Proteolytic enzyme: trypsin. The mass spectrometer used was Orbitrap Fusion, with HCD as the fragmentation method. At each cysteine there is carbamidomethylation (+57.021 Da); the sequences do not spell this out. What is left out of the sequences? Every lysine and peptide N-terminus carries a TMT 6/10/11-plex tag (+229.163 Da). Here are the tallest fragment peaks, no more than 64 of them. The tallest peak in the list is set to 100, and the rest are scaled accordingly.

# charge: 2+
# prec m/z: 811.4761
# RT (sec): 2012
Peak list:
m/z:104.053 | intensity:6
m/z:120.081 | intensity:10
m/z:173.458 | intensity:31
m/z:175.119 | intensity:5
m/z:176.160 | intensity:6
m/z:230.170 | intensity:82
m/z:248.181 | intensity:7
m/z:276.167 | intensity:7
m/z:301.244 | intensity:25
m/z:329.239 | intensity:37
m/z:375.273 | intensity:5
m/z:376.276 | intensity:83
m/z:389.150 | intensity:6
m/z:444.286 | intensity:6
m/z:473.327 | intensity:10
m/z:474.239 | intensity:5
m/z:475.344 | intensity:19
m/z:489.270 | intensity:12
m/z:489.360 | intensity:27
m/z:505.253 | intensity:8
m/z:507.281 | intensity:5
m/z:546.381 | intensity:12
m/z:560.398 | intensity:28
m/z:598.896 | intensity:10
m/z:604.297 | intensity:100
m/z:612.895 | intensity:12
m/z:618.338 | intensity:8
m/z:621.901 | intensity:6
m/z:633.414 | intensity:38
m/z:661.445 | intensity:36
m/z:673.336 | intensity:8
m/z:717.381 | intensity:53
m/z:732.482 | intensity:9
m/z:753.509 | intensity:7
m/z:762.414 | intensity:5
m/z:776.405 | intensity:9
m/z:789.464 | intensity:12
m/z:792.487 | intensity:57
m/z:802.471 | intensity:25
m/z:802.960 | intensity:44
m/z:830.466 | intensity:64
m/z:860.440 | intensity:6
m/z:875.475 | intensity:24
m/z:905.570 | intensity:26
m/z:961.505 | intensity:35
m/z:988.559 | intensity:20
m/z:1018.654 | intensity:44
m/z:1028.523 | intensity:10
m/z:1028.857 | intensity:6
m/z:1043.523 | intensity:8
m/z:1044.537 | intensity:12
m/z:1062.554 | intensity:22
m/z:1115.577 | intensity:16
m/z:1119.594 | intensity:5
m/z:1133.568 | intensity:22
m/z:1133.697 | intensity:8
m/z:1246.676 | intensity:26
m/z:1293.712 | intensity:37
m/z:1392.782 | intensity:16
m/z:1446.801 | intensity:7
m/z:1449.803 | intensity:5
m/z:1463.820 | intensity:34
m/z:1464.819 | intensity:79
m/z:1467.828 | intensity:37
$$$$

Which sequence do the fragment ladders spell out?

The precursor at m/z 811.4761 with charge 2+ has a neutral mass of 1620.938 Da.

Start at 19.018 (water plus a proton) and follow the y series from the C-terminus:
y1 376.276: +357.258 = K(+229.16)
y2 489.360: +113.084 = L/I
y3 560.398: +71.038 = A
y4 661.445: +101.047 = T
y5 792.487: +131.042 = M
y6 905.570: +113.083 = L/I
y7 1018.654: +113.084 = L/I
y9 1293.712: +275.058 = a gap that may be C(+57.02) + D (this step gives no order)
Delta mass, final y ion to intact peptide (MH+): 328.23 = V with the terminal +229.16

b series, reading in from the N-terminus, initial value a proton (1.007):
b1 329.239: +328.232 = V with the terminal +229.16
b2 489.270: +160.031 = C(+57.02)
b3 604.297: +115.027 = D
b4 717.381: +113.084 = L/I
b5 830.466: +113.085 = L/I
b6 961.505: +131.039 = M
b7 1062.554: +101.049 = T
b9 1246.676: +184.122 = a gap that may be A + L/I (this step gives no order)
Delta (MH+ - H2O - last b): 357.26 = K(+229.16)

The match is the peptide VCDLIMTAIK. Its calculated mass is 1620.935 Da. The ladders do not distinguish L from I.

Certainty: 99%
Peak labels:
m/z 104.05: imm M
m/z 230.17: intact tag
m/z 301.24: a(1)
m/z 329.24: b(1)
m/z 376.28: y(1)
m/z 389.15: CDL internal
m/z 444.29: y(6)-H2O^2+
m/z 489.27: b(2)
m/z 489.36: y(2)
m/z 560.40: y(3)
m/z 604.30: b(3)
m/z 661.45: y(4)
m/z 717.38: b(4)
m/z 792.49: y(5)
m/z 802.47: p-H2O^2+
m/z 802.96: p-NH3^2+
m/z 830.47: b(5)
m/z 905.57: y(6)
m/z 961.51: b(6)
m/z 1018.65: y(7)
m/z 1044.54: b(7)-H2O
m/z 1062.55: b(7)
m/z 1115.58: b(8)-H2O
m/z 1246.68: b(9)
m/z 1293.71: y(9)